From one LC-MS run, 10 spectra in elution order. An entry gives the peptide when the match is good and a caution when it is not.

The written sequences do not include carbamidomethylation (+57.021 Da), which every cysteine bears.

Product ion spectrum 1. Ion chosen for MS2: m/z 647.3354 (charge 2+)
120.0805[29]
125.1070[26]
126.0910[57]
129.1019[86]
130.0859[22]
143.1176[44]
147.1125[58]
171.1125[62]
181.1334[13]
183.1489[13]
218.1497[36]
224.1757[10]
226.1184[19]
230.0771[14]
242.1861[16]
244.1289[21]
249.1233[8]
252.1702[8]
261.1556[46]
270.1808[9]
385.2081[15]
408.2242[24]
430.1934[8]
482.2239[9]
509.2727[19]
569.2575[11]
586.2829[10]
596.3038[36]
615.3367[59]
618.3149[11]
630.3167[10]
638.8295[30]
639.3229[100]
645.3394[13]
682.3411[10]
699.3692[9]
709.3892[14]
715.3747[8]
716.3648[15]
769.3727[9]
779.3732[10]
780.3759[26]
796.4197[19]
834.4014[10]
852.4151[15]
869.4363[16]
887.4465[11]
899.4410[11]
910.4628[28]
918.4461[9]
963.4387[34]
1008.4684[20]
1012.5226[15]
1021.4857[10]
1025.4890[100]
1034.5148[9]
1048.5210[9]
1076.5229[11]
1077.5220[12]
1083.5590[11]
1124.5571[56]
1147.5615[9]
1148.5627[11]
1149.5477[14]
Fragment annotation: 129.1019 -> y1-H2O, 130.0859 -> y1-NH3, 147.1125 -> y1, 218.1497 -> y2, 482.2239 -> b8^2+, 615.3367 -> prec-CH4SO^2+, 638.8295 -> prec-NH3^2+, 645.3394 -> b5, 899.4410 -> b8-CH4SO, 963.4387 -> b8, 1012.5226 -> b9-CH4SO, 1048.5210 -> a9, 1076.5229 -> b9, 1077.5220 -> b9 isotope, 1083.5590 -> b10-CH4SO, 1147.5615 -> b10, 1148.5627 -> b10 isotope
What it could be:
  RIM[Oxidation]LDCSAIAK, 90%

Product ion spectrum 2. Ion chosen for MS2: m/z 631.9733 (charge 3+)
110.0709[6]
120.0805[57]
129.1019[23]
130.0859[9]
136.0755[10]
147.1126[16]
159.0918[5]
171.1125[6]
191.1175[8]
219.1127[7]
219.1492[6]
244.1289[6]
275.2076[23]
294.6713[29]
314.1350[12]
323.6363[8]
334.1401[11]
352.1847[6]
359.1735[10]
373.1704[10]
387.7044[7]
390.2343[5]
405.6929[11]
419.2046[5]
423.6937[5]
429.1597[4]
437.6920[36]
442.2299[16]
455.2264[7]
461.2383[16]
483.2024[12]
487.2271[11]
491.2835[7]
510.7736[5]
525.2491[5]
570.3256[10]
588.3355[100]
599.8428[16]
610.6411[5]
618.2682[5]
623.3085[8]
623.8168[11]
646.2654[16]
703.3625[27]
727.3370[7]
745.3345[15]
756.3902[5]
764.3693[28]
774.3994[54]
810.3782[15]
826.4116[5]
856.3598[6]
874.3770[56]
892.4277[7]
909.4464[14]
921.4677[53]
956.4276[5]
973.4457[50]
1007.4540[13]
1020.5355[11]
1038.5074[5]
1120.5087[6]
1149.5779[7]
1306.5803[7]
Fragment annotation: 110.0709 -> immonium H, 120.0805 -> immonium F, 129.1019 -> y1-H2O, 130.0859 -> y1-NH3, 136.0755 -> immonium Y, 147.1126 -> y1, 191.1175 -> int FA-CO, 219.1127 -> int FA, 244.1289 -> int DK, 275.2076 -> y2, 294.6713 -> y5^2+, 314.1350 -> int DPT, 323.6363 -> b5^2+, 334.1401 -> int FAD, 352.1847 -> y6^2+, 373.1704 -> b6^2+, 387.7044 -> y7^2+, 390.2343 -> y3, 419.2046 -> b4-CH4SO, 429.1597 -> int DPTD, 437.6920 -> b7^2+, 442.2299 -> int PTDK, 461.2383 -> y8^2+, 483.2024 -> b4, 487.2271 -> b8^2+, 491.2835 -> y4, 510.7736 -> y9^2+, 570.3256 -> y5-H2O, 588.3355 -> y5, 610.6411 -> prec-CH4SO^3+, 618.2682 -> a5, 646.2654 -> b5, 703.3625 -> y6, 727.3370 -> int PTHYVE, 745.3345 -> b6, 756.3902 -> y7-H2O, 774.3994 -> y7, 810.3782 -> b7-CH4SO, 856.3598 -> b7-H2O, 874.3770 -> b7, 909.4464 -> b8-CH4SO, 921.4677 -> y8, 973.4457 -> b8, 1020.5355 -> y9, 1120.5087 -> b9, 1149.5779 -> y10, 1306.5803 -> b11
What it could be:
  M[Oxidation]PTHYVEVFADPTDKK, 99%

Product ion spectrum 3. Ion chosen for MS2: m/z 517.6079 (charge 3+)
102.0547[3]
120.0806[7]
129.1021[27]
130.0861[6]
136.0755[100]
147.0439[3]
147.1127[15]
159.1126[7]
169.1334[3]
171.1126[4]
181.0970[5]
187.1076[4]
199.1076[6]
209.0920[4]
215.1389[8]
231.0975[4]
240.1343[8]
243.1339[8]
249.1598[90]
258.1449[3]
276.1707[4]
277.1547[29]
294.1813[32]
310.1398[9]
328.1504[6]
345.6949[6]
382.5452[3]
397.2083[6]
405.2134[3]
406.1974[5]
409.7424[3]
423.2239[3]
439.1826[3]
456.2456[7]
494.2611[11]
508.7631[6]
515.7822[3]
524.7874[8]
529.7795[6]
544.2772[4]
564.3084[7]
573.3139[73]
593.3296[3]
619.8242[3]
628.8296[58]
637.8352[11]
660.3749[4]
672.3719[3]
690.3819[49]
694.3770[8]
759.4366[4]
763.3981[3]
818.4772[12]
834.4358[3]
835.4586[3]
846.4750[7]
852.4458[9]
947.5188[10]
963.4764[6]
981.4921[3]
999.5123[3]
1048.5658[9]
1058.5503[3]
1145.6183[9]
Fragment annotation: 102.0547 -> immonium E, 120.0806 -> immonium F, 129.1021 -> y1-H2O, 130.0861 -> y1-NH3, 136.0755 -> immonium Y, 147.1127 -> y1, 171.1126 -> int VA, 181.0970 -> int PT-H2O, 199.1076 -> int PT, 215.1389 -> int LE-CO, 231.0975 -> int TE, 240.1343 -> int EK-H2O, 243.1339 -> int LE, 249.1598 -> a2, 258.1449 -> int EK, 276.1707 -> y2-H2O, 277.1547 -> b2, 294.1813 -> y2, 310.1398 -> int EPT-H2O, 328.1504 -> int EPT, 345.6949 -> y6^2+, 382.5452 -> y10^3+, 397.2083 -> int PVAE, 405.2134 -> y3-H2O, 406.1974 -> b3, 409.7424 -> y7^2+, 423.2239 -> y3, 456.2456 -> int PTEK, 494.2611 -> y4, 515.7822 -> y9-H2O^2+, 524.7874 -> y9^2+, 544.2772 -> int PVAEF, 564.3084 -> y10-H2O^2+, 573.3139 -> y10^2+, 593.3296 -> y5, 628.8296 -> y11-H2O^2+, 637.8352 -> y11^2+, 672.3719 -> y6-H2O, 690.3819 -> y6, 694.3770 -> y12^2+, 818.4772 -> y7, 947.5188 -> y8, 1048.5658 -> y9, 1145.6183 -> y10
What it could be:
  YLEPTEKPVAEFK, 99%

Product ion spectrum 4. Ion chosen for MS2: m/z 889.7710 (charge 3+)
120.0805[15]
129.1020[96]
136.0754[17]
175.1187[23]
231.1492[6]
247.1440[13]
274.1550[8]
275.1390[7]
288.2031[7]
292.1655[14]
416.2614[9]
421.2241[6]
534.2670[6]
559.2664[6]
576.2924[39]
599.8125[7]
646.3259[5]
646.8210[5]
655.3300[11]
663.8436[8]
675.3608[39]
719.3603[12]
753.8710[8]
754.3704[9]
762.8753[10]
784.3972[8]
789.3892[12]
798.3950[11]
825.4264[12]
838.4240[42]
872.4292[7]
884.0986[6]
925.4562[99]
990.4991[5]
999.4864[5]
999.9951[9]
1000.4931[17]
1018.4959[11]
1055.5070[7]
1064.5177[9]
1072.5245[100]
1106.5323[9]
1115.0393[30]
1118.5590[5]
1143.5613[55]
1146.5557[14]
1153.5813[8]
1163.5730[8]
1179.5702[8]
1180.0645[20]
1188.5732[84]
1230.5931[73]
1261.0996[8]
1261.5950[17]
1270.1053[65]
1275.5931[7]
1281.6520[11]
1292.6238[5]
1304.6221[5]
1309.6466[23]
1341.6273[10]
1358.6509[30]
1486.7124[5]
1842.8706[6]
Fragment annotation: 120.0805 -> immonium F, 136.0754 -> immonium Y, 175.1187 -> y1, 274.1550 -> b2-H2O, 275.1390 -> b2-NH3, 288.2031 -> y2, 292.1655 -> b2, 416.2614 -> y3, 421.2241 -> b3-H2O, 534.2670 -> int FTER, 559.2664 -> y4-NH3, 576.2924 -> y4, 646.3259 -> b11-H2O^2+, 646.8210 -> b11-NH3^2+, 655.3300 -> b11^2+, 675.3608 -> y5, 719.3603 -> b12^2+, 753.8710 -> b13-H2O^2+, 754.3704 -> b13-H2O^2+ isotope, 762.8753 -> b13^2+, 789.3892 -> b14-H2O^2+, 798.3950 -> b14^2+, 825.4264 -> b6, 838.4240 -> y6, 884.0986 -> prec-NH3^3+, 925.4562 -> y7, 999.9951 -> y17^2+, 1000.4931 -> y17^2+ isotope, 1055.5070 -> y8-NH3, 1064.5177 -> y18^2+, 1072.5245 -> y8, 1106.5323 -> y19-NH3^2+, 1115.0393 -> y19^2+, 1143.5613 -> y9, 1179.5702 -> y20-H2O^2+, 1180.0645 -> y20-NH3^2+, 1188.5732 -> y20^2+, 1230.5931 -> y10, 1261.0996 -> y21-H2O^2+, 1261.5950 -> y21-NH3^2+, 1270.1053 -> y21^2+, 1281.6520 -> a11, 1292.6238 -> b11-NH3, 1309.6466 -> b11, 1341.6273 -> y11-NH3, 1358.6509 -> y11, 1486.7124 -> y12, 1842.8706 -> y16
What it could be:
  KYFTERPASTQQSAFSYVCQLR, 99%

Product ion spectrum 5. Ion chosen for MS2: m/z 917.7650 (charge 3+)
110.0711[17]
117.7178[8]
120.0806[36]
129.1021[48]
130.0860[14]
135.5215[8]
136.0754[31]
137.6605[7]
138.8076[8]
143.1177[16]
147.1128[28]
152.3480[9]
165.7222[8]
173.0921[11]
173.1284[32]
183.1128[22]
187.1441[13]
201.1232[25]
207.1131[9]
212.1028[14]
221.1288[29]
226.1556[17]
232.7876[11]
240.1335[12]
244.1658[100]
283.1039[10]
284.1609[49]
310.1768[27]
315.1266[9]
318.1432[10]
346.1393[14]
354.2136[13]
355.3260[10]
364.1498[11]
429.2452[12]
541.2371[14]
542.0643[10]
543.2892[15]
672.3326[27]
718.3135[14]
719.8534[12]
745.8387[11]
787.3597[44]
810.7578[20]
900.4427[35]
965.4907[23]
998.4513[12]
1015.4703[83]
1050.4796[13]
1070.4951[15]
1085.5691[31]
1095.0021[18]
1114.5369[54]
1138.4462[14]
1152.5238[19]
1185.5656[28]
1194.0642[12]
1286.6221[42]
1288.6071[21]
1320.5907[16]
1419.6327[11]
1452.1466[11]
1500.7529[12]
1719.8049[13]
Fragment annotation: 110.0711 -> immonium H, 120.0806 -> immonium F, 129.1021 -> y1-H2O, 130.0860 -> y1-NH3, 147.1128 -> y1, 173.0921 -> int TA, 173.1284 -> a2, 183.1128 -> b2-H2O, 201.1232 -> b2, 226.1556 -> y2-H2O, 244.1658 -> y2, 284.1609 -> b3-H2O, 346.1393 -> int TFD-H2O, 354.2136 -> y3-H2O, 364.1498 -> int TFD, 429.2452 -> y4, 543.2892 -> y5, 672.3326 -> y6, 787.3597 -> y7, 900.4427 -> y8, 998.4513 -> y9-NH3, 1015.4703 -> y9, 1114.5369 -> y10, 1185.5656 -> y11, 1286.6221 -> y12, 1500.7529 -> y14
What it could be:
  ISTFDSGSTHAM[Oxidation]TLTAVDLDENGQPK, 99%

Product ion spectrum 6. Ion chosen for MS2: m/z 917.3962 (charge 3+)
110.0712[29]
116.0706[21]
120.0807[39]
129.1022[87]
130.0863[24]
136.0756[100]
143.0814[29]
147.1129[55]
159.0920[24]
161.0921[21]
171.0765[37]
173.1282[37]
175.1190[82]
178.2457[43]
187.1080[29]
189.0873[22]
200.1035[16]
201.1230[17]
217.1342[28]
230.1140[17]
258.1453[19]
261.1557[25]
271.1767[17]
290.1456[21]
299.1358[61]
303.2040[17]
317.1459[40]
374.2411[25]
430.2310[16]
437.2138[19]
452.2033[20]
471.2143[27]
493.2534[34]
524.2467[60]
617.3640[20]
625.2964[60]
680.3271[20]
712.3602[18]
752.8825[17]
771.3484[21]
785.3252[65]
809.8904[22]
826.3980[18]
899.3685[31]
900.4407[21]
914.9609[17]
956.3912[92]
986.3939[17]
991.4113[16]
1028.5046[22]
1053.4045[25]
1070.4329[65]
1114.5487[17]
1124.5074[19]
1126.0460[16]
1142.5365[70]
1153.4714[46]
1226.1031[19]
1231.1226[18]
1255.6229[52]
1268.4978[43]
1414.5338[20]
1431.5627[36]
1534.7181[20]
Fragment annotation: 110.0712 -> immonium H, 120.0807 -> immonium F, 136.0756 -> immonium Y, 159.0920 -> immonium W, 161.0921 -> a2, 171.0765 -> b2-H2O, 175.1190 -> y1, 189.0873 -> b2, 230.1140 -> int TQ, 290.1456 -> y2, 299.1358 -> b3-H2O, 317.1459 -> b3, 430.2310 -> b4, 437.2138 -> y3, 452.2033 -> int WHQ, 471.2143 -> int FWH, 493.2534 -> int HQNI, 524.2467 -> y4, 625.2964 -> y5, 785.3252 -> y6, 899.3685 -> y7, 900.4407 -> b7, 956.3912 -> y8, 1028.5046 -> b8, 1053.4045 -> y9-NH3, 1070.4329 -> y9, 1114.5487 -> a9, 1142.5365 -> b9, 1153.4714 -> y10-CH4SO, 1255.6229 -> b10, 1268.4978 -> y11-CH4SO, 1431.5627 -> y12-CH4SO
What it could be:
  STQLFWHQNIYDM[Oxidation]NGNCTSFDR, 99%

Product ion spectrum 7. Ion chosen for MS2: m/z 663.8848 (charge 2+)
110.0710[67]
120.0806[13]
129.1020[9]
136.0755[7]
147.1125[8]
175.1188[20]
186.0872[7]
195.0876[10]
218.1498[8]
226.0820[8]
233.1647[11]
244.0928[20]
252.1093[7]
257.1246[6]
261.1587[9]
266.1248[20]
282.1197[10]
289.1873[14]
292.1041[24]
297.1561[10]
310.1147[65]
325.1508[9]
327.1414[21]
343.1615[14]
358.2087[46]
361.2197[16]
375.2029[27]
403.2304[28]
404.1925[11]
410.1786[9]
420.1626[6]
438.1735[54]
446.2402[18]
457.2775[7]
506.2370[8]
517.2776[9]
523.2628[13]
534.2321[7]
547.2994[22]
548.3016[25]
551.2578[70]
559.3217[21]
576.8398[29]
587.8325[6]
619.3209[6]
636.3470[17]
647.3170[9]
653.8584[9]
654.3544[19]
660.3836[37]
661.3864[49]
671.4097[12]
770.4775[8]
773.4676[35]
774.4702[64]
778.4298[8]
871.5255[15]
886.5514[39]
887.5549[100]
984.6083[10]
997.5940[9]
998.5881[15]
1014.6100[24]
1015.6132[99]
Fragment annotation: 129.1020 -> y1-H2O, 147.1125 -> y1, 226.0820 -> b2-H2O, 244.0928 -> b2, 261.1587 -> y2, 325.1508 -> b3-H2O, 343.1615 -> b3, 358.2087 -> y3, 457.2775 -> y4, 671.4097 -> y6, 770.4775 -> y7, 871.5255 -> y8, 984.6083 -> y9
What it could be:
  ENVLTVTIVPNK, 90%
Further peaks fit a co-eluting peptide: DGHQLILWSVR (2+, m/z 662.36): 175.1188 -> y1, 310.1147 -> b3, 361.2197 -> y3, 438.1735 -> b4, 547.2994 -> y4, 551.2578 -> b5, 660.3836 -> y5, 773.4676 -> y6, 886.5514 -> y7, 1014.6100 -> y8

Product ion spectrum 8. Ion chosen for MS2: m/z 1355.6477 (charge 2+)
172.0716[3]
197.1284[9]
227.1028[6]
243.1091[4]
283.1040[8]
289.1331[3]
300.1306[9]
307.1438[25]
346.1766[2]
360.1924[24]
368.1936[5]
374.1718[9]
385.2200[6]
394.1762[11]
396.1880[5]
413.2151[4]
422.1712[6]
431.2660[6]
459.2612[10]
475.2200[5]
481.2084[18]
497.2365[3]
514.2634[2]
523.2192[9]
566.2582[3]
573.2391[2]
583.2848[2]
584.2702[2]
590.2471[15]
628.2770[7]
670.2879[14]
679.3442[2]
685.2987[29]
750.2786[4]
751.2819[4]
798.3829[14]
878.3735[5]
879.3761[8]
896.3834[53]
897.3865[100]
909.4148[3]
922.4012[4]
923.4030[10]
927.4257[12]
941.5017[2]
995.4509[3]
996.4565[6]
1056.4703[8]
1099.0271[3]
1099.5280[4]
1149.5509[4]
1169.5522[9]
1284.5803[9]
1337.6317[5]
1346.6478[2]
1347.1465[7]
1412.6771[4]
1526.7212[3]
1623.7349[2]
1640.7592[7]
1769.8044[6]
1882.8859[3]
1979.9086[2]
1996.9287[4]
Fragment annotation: 172.0716 -> b2, 243.1091 -> b3, 283.1040 -> b4-NH3, 289.1331 -> y2-H2O, 300.1306 -> b4, 307.1438 -> y2, 385.2200 -> a5, 394.1762 -> y3, 396.1880 -> b5-NH3, 413.2151 -> b5, 481.2084 -> y4, 497.2365 -> b6-NH3, 514.2634 -> b6, 583.2848 -> b7-H2O, 584.2702 -> b7-NH3, 628.2770 -> y5, 685.2987 -> y6, 798.3829 -> y7, 909.4148 -> y8-H2O, 927.4257 -> y8, 941.5017 -> b10, 1056.4703 -> y9, 1099.0271 -> y19^2+, 1099.5280 -> y19^2+ isotope, 1149.5509 -> y20^2+, 1169.5522 -> y10, 1284.5803 -> y11, 1346.6478 -> prec-H2O^2+, 1347.1465 -> prec-NH3^2+, 1412.6771 -> y12, 1526.7212 -> y13, 1623.7349 -> y14-NH3, 1640.7592 -> y14, 1769.8044 -> y15, 1882.8859 -> y16, 1979.9086 -> y17-NH3, 1996.9287 -> y17
What it could be:
  GNAGITSLNLENNKDLEELGFSSCK, 98%

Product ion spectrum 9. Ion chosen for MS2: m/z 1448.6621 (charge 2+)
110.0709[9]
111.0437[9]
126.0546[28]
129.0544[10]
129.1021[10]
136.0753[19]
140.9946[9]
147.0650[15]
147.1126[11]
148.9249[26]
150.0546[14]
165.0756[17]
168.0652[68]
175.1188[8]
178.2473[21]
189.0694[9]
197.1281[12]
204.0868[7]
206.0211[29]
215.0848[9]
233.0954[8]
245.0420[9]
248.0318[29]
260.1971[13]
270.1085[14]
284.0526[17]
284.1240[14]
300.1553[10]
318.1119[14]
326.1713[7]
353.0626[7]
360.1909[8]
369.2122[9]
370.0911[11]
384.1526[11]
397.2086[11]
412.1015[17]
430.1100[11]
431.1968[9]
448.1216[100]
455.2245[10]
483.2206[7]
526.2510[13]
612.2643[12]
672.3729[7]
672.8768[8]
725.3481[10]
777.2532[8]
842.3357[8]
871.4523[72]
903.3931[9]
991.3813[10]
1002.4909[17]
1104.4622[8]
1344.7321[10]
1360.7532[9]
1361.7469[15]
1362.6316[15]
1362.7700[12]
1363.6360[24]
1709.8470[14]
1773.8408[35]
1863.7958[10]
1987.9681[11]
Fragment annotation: 129.1021 -> y1-H2O, 147.1126 -> y1, 215.0848 -> b2-H2O, 233.0954 -> b2, 260.1971 -> y2, 777.2532 -> b7-H2O, 871.4523 -> y8, 991.3813 -> b9-H2O, 1002.4909 -> y9, 1104.4622 -> b10-H2O, 1709.8470 -> y16-CH4SO, 1773.8408 -> y16, 1987.9681 -> y18
What it could be:
  TMDCTGEITLPEGIEM[Oxidation]VMPGDNVEIK as its M+1 isotope, 90%

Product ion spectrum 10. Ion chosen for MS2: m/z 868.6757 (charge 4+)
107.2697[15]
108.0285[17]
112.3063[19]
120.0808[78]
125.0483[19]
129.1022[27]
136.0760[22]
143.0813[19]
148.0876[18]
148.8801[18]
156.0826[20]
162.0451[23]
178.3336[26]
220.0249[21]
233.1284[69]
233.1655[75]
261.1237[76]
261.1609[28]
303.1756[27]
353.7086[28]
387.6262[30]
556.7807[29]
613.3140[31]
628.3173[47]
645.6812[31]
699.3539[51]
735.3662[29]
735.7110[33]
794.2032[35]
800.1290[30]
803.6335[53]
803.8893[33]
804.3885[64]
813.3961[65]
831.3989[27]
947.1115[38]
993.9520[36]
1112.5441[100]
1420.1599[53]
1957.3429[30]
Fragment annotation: 120.0808 -> immonium F, 136.0760 -> immonium Y, 233.1655 -> a2, 261.1609 -> b2, 303.1756 -> y3, 556.7807 -> y11^2+, 613.3140 -> y12^2+, 628.3173 -> y6, 699.3539 -> y7, 803.6335 -> y28^4+, 803.8893 -> y28^4+ isotope, 813.3961 -> y8, 993.9520 -> b16-H2O^2+, 1112.5441 -> y11
What it could be:
  FLPYINNEYDFRDM[Oxidation]LGELLGELNASHTGAR, 60%

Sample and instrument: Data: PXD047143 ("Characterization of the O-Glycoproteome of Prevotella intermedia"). The sample under study is from Prevotella intermedia ATCC 25611 = DSM 20706. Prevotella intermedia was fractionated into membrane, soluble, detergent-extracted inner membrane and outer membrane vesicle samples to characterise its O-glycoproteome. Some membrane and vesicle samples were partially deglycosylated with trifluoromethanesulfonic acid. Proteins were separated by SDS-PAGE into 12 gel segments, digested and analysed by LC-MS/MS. Conditions of this sample: strain: ATCC 25611. The peptides come from proteins digested with trypsin. Instrument = Orbitrap Fusion Lumos.